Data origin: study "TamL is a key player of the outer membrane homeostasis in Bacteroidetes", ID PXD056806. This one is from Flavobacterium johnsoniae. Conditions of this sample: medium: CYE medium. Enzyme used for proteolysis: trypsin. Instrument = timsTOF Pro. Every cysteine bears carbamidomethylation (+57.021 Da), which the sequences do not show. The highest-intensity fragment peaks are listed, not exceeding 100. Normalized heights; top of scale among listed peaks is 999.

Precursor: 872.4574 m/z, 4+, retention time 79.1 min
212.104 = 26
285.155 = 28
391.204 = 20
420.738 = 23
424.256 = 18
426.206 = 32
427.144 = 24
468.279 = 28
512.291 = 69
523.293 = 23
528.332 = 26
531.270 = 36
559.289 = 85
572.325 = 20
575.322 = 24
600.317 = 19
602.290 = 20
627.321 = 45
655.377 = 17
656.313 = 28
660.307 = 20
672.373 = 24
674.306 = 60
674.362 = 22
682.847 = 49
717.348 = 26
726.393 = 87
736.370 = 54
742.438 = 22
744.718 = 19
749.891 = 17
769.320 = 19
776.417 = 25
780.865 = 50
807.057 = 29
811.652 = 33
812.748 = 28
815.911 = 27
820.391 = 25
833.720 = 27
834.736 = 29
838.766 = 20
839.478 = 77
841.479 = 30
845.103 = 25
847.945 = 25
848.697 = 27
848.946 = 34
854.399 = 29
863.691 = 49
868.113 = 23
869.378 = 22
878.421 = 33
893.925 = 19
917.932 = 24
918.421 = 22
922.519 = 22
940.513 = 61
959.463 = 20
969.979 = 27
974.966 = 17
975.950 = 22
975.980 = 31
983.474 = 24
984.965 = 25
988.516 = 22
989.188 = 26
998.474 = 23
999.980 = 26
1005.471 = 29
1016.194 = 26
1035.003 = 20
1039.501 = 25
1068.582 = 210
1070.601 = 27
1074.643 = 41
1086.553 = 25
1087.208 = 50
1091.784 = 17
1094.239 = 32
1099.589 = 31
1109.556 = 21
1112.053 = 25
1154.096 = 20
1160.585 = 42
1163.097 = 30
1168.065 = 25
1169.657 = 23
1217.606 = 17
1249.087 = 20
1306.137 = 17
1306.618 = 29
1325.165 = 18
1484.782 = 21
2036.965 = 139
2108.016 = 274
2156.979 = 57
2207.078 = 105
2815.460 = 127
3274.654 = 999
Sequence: VLPNTFVDYIENPREYNLAAVQTIVDVHTR [90%]
Modified residues: none; Share of listed intensity explained: 44%; Backbone bonds with an ion: 13 of 29; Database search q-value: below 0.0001; Observed mass: 3485.800 Da; Order taken from the database: V1-L2, P3-N4, T5-F6, V7-I10, E11-Y16, N17-L18, V27-R30
Ion assignments:
212.104 int(PN)
424.256 b_4
512.291 y_4
559.289 int(PNTFV)
575.322 y_10-18^2
627.321 y_5
655.377 y_12^2
660.307 int(PREYN)
672.373 b_6
726.393 y_6
839.478 y_7
922.519 y_8-18
940.513 y_8
975.980 b_16^2
1068.582 y_9
1154.096 y_20-18^2
1160.585 b_20^2
1163.097 y_20^2
2815.460 y_24
3274.654 y_28